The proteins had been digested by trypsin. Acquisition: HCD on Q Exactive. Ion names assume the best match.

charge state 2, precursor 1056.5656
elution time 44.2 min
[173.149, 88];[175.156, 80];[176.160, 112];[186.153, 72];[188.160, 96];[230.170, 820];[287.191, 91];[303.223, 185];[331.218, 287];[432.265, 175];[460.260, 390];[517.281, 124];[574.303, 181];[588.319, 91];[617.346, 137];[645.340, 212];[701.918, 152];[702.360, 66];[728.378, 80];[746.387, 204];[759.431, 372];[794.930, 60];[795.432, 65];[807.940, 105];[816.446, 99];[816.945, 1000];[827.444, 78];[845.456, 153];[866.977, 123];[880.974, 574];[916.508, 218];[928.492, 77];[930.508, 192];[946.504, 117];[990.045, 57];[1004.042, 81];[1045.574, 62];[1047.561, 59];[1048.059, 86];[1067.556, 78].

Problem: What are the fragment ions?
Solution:
1067.556: y7
331.218: b1
460.260: b2
517.281: b3
574.303: b4
645.340: b5
746.387: b6
845.456: b7
946.504: b8
1045.574: b9
701.918: b10++
759.431: b11++
816.945: b12++
880.974: b13++
930.508: b14++
1004.042: b15++
728.378: b6-H2O
827.444: b7-H2O
928.492: b8-H2O
807.940: b12-H2O++
303.223: a1
432.265: a2
617.346: a5
1047.561: precursor-H2O++
1048.059: precursor-NH3++
588.319: int. K[TMT6plex]DD
230.170: tag ion

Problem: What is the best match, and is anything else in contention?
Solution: {"[TMT6plex]-TEGGATVTVK[TMT6plex]DDQVFS": "99%"}

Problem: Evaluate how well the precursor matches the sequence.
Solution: Error +0.7 ppm vs. calculated m/z 1056.5649.